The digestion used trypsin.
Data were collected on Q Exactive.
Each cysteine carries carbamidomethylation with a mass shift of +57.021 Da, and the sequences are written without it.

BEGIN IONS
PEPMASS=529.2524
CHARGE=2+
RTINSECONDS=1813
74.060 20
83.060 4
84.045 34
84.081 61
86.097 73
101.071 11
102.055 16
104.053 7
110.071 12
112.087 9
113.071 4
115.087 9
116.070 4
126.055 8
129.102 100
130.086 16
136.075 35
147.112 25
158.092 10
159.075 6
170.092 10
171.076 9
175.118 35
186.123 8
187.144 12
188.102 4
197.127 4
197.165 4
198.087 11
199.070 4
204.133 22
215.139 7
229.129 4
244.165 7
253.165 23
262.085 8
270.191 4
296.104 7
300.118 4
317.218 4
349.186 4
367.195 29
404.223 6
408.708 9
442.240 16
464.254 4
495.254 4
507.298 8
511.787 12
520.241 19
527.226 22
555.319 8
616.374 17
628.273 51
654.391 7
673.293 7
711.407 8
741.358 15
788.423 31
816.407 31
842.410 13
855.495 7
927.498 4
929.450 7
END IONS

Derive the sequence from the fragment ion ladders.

Precursor at m/z 529.2524 and 2+, hence neutral mass 1056.490 Da.

y ladder as read from the C-terminus, with water plus a proton (19.018) as the base:
y1 147.112: +128.094 = K
y2 204.133: +57.021 = G
y3 367.195: +163.062 = Y
y4 527.226: +160.031 = C(+57.02)
y5 628.273: +101.047 = T
y6 741.358: +113.085 = L/I
y7 842.410: +101.052 = T
MH+ exceeds the last y ion by 215.09, corresponding to a gap that may be N + T, or Q + S (this step gives no order)

What the steps support is [215.09]TLTCYGK; they leave the rest open. I and L are not distinguished.

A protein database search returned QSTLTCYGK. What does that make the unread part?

QS weighs 215.091, for the gap of 215.09.
Whole peptide: calculated 1056.491 Da, measured 1056.490.

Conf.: almost certain, 99%
Fragment annotation:
74.060,immonium T
84.045,immonium Q-NH3
84.081,immonium K-NH3
86.097,immonium L/I
101.071,a(1)
129.102,y(1)-H2O
130.086,y(1)-NH3
136.075,immonium Y
147.112,y(1)
186.123,y(2)-H2O
188.102,a(2)
198.087,b(2)-H2O
199.070,b(2)-NH3
204.133,y(2)
300.118,b(3)-NH3
349.186,y(3)-H2O
367.195,y(3)
520.241,precursor-H2O++
527.226,y(4)
628.273,y(5)
673.293,b(6)-H2O
741.358,y(6)
842.410,y(7)